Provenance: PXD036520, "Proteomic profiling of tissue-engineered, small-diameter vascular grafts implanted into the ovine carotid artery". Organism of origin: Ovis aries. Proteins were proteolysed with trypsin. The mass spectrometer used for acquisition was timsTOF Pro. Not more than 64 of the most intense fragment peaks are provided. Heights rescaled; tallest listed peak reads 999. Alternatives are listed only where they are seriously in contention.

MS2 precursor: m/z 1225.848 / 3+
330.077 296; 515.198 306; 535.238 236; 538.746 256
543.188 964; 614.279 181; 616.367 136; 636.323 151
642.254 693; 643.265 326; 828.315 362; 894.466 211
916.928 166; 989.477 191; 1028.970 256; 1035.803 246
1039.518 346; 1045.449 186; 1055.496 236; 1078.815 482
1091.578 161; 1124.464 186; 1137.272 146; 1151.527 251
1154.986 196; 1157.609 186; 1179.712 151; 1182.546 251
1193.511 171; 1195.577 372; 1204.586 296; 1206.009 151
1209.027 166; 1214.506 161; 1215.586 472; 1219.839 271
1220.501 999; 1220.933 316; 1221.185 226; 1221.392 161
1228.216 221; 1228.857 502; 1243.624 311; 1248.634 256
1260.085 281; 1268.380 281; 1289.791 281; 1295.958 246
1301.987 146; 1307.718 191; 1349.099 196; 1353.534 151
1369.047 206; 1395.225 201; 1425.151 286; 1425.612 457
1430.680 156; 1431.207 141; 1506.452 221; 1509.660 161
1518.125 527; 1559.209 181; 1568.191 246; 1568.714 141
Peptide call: C(pyrocam)GENVVGEGTGC(cam)TAMDQVFHVDC(cam)FTC(cam)IIC(cam)NNK (low, 40%); alternatively something unlisted (low, 60%)
Observed mass: 3674.522 Da
Assignments:
330.077 296 [b3]; 515.198 306 [unknown]; 535.238 236 [y4]; 538.746 256 [unknown]
543.188 964 [b5]; 614.279 181 [unknown]; 616.367 136 [unknown]; 636.323 151 [unknown]
642.254 693 [b6]; 643.265 326 [unknown]; 828.315 362 [b8]; 894.466 211 [unknown]
916.928 166 [unknown]; 989.477 191 [unknown]; 1028.970 256 [unknown]; 1035.803 246 [unknown]
1039.518 346 [unknown]; 1045.449 186 [unknown]; 1055.496 236 [unknown]; 1078.815 482 [unknown]
1091.578 161 [unknown]; 1124.464 186 [unknown]; 1137.272 146 [unknown]; 1151.527 251 [y9-H2O]
1154.986 196 [unknown]; 1157.609 186 [unknown]; 1179.712 151 [unknown]; 1182.546 251 [unknown]
1193.511 171 [unknown]; 1195.577 372 [unknown]; 1204.586 296 [unknown]; 1206.009 151 [unknown]
1209.027 166 [unknown]; 1214.506 161 [unknown]; 1215.586 472 [unknown]; 1219.839 271 [prec-H2O^3+]
1220.501 999 [unknown]; 1220.933 316 [unknown]; 1221.185 226 [unknown]; 1221.392 161 [unknown]
1228.216 221 [unknown]; 1228.857 502 [unknown]; 1243.624 311 [unknown]; 1248.634 256 [unknown]
1260.085 281 [unknown]; 1268.380 281 [unknown]; 1289.791 281 [unknown]; 1295.958 246 [unknown]
1301.987 146 [unknown]; 1307.718 191 [unknown]; 1349.099 196 [unknown]; 1353.534 151 [unknown]
1369.047 206 [b25-H2O^2+]; 1395.225 201 [unknown]; 1425.151 286 [unknown]; 1425.612 457 [unknown]
1430.680 156 [unknown]; 1431.207 141 [unknown]; 1506.452 221 [unknown]; 1509.660 161 [unknown]
1518.125 527 [unknown]; 1559.209 181 [unknown]; 1568.191 246 [unknown]; 1568.714 141 [unknown]